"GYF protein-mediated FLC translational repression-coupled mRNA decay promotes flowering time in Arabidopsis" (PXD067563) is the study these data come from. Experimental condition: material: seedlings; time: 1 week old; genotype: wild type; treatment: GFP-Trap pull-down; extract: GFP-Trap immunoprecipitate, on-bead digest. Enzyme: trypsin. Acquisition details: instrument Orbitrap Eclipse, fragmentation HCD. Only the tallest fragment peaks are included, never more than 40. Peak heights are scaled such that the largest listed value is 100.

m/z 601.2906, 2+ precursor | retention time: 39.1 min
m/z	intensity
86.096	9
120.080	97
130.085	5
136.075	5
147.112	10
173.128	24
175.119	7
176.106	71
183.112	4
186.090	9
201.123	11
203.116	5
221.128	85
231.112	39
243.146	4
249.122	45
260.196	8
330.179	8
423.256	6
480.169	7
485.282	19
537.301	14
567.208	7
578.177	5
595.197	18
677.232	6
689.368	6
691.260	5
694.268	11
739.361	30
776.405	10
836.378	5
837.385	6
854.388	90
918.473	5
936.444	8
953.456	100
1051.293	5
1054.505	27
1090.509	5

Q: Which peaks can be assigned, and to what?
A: 86.10 immonium L/I | 120.08 immonium F | 130.09 y1-NH3 | 136.08 immonium Y | 147.11 y1 | 173.13 int(TV-CO) | 183.11 int(TV-H2O) | 201.12 int(TV) | 221.13 a2 | 231.11 b2-H2O | 249.12 b2 | 260.20 y2 | 330.18 b3-H2O | 423.26 y3 | 480.17 int(SDNY) | 537.30 y4 | 739.36 y6 | 836.38 y7-H2O | 854.39 y7 | 953.46 y8 | 1054.51 y9

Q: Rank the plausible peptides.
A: {"FTVDSDNYIK": "99%"}

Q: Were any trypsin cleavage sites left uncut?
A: It has none.

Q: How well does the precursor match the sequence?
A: The computed m/z is 601.2904; the error is therefore +0.3 ppm.